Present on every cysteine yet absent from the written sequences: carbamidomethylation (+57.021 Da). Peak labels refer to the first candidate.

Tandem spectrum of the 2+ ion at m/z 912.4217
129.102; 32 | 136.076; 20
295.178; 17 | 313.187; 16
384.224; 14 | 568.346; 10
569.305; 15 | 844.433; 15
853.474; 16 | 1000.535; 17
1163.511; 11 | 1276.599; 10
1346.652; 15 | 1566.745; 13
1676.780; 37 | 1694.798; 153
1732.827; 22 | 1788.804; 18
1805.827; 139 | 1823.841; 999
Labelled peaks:
mz,ion
1823.841,prec
1694.798,y13
1676.780,b13
1163.511,y8
1276.599,y9
Candidate: EAAEFLERRERECE
Chance of being right: 25%
Other possibilities: EQCILYLGPRYGFGE and a sodium ion in place of a proton (+21.982 Da), position not fixed by the fragments [10%]
The evidence is split between these peptides.
Precursor neutral mass: 1822.829 Da

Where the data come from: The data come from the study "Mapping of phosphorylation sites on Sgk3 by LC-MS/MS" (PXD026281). The sample is from Homo sapiens. The study maps phosphorylation sites on recombinant human Sgk3 kinase purified from two expression hosts, insect Sf9 cells and human HEK 293T cells, to check stimulation loop, turn motif and hydrophobic motif phosphorylation. Each purified protein was digested with GluC and analysed by LC-MS/MS. Sample details: strain: HEK 293T cells (expression host); material: purified recombinant Sgk3 protein; extract: GluC digest. Protease used: Glu-C. Instrument for these spectra: Q Exactive. The peak lists were processed by MaxQuant, which moves fragments of known charge to their 1+ m/z.